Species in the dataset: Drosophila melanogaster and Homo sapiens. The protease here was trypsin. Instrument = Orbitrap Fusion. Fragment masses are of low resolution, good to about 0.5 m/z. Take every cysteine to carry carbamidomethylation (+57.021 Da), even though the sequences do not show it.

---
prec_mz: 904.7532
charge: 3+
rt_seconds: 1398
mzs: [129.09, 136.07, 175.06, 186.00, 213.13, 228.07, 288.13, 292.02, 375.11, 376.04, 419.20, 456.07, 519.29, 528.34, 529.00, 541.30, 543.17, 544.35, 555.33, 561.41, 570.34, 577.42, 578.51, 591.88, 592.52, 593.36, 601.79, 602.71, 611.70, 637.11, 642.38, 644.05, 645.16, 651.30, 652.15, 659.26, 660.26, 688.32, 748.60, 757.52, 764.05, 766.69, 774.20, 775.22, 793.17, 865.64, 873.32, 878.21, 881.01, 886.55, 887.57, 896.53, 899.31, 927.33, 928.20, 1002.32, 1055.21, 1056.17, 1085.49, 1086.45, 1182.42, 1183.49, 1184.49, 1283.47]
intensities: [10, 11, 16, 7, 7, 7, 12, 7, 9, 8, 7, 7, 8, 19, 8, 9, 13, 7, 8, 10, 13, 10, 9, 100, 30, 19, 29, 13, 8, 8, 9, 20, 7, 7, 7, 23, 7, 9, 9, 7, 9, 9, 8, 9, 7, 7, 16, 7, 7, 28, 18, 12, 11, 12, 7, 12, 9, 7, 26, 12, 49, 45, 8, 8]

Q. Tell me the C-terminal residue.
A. R, that is, arginine.

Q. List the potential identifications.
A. MCQHSPSVQM[+15.9949]VQTPPDVDLEELR, probability 0.99

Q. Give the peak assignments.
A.
175.06 y1
288.13 y2
292.02 b2
528.34 b9^2+
543.17 y9^2+
591.88 y10^2+
601.79 b10^2+
642.38 y11^2+ or b11-18^2+
644.05 b5
645.16 b5 isotope
651.30 b11^2+
659.26 y5
660.26 y5 isotope
774.20 y6
873.32 y7
927.33 b8
928.20 b8 isotope
1055.21 b9
1056.17 b9 isotope
1085.49 y9
1086.45 y9 isotope
1182.42 y10
1183.49 y10 isotope
1283.47 y11 or b11-18